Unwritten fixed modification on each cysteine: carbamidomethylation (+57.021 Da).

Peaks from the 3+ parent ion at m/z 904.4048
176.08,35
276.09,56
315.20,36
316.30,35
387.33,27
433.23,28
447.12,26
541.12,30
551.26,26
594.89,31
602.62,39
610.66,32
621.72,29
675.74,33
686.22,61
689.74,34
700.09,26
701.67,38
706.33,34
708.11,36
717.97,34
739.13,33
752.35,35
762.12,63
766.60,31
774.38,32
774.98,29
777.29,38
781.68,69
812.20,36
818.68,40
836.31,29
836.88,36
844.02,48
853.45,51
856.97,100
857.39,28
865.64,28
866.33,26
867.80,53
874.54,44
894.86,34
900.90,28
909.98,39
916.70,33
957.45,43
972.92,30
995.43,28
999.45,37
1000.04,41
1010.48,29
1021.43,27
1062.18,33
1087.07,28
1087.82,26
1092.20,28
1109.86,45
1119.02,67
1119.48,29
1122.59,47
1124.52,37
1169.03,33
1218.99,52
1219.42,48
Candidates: {"M[Oxidation]QTVGYSEQHSTSHTQFNQVEEK": 0.90}
Formula: C113H171N33O43S
Calculated monoisotopic mass: 2710.1929 Da
Precursor error: -0.1 ppm
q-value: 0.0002
Species: Trichodesmium erythraeum
Measured neutral mass: 2710.193 Da
Peaks accounted for: 447.12: y7(2+), 1021.43: y8 +Q, 1122.59: y9 +T, 836.31: y14(2+), 909.98: b16(2+), 276.09: y2 or b2, 900.90: y15(2+) or b16-H2O(2+), 1218.99: y21(2+) or b21(2+)

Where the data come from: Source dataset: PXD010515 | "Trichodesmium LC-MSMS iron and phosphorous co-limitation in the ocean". The sample was sourced from Trichodesmium erythraeum IMS101. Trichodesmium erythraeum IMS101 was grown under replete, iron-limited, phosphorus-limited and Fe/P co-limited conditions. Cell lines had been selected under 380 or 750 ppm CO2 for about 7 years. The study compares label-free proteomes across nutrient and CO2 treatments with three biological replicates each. Sample conditions: strain: IMS101. The proteins had been digested by trypsin. Measurements were performed with Orbitrap Fusion as the instrument. Expect fragment mass errors of up to 0.5 m/z.